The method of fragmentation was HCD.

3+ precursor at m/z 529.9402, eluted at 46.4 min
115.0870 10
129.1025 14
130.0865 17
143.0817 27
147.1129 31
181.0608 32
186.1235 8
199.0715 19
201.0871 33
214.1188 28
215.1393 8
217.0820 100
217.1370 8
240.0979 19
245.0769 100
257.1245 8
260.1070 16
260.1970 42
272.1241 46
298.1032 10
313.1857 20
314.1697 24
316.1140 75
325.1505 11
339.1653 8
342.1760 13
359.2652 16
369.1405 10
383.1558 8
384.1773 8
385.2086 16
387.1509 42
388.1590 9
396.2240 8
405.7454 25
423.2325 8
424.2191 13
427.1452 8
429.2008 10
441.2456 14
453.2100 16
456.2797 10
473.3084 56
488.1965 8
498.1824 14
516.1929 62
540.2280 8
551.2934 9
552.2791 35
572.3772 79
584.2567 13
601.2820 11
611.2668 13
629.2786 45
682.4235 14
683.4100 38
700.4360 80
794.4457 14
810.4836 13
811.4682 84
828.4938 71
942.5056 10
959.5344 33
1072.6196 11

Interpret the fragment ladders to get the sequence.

The precursor is at m/z 529.9402, its charge is 3+, and its neutral mass is 1586.799 Da.

Reading from the C-terminal end, the y series starts at water plus a proton (19.018):
y1 147.1129: +128.0951 = K
y2 260.1970: +113.0841 = L/I
y3 359.2652: +99.0682 = V
y4 473.3084: +114.0432 = N
y5 572.3772: +99.0688 = V
y6 700.4360: +128.0588 = Q
y7 828.4938: +128.0578 = Q
y8 959.5344: +131.0406 = M
y9 1072.6196: +113.0852 = L/I
The gap from the last y ion to the whole peptide (MH+) is 515.19, which corresponds to unidentified residues

Series: b; read from: N-terminus; start: a proton (1.007):
b2 245.0769: +244.0696 = a gap (could be D + E, or M(+15.99) + P, in either order)
b3 316.1140: +71.0371 = A
b4 387.1509: +71.0369 = A
b5 516.1929: +129.0420 = E
b6 629.2786: +113.0857 = L/I

Reading, N- to C-terminus: <gap 244.0696>AAELMQQVNVLK (unresolved stretches are given as masses). L = Leu or Ile.

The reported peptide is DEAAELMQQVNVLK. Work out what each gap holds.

- DE: calculated 244.070, observed 244.0696
Total: 1586.797 Da calculated, 1586.799 Da from the precursor.

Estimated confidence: very strong, 99%
Ion assignments: y1 at 147.11, y2 at 260.20, y3 at 359.27, y4 at 473.31, y5 at 572.38, y6 at 700.44, y7 at 828.49, y8 at 959.53, y9 at 1072.62, b2 at 245.08, b3 at 316.11, b4 at 387.15, b5 at 516.19, b6 at 629.28, y1-H2O at 129.10, y1-NH3 at 130.09, y4-NH3 at 456.28, y6-NH3 at 683.41, y7-NH3 at 811.47, y8-NH3 at 942.51, b3-H2O at 298.10, b4-H2O at 369.14, b5-H2O at 498.18, b6-H2O at 611.27, a2 at 217.08, a5 at 488.20, a6 at 601.28, internal AA-CO at 115.09, internal AA at 143.08, internal VN-CO at 186.12, internal EA at 201.09, internal VN at 214.12, internal QQ at 257.12, internal MQ at 260.11, internal EAA at 272.12, internal VNV at 313.19, internal AEL at 314.17, internal QVN at 342.18, internal AAEL at 385.21, internal QVNV at 441.25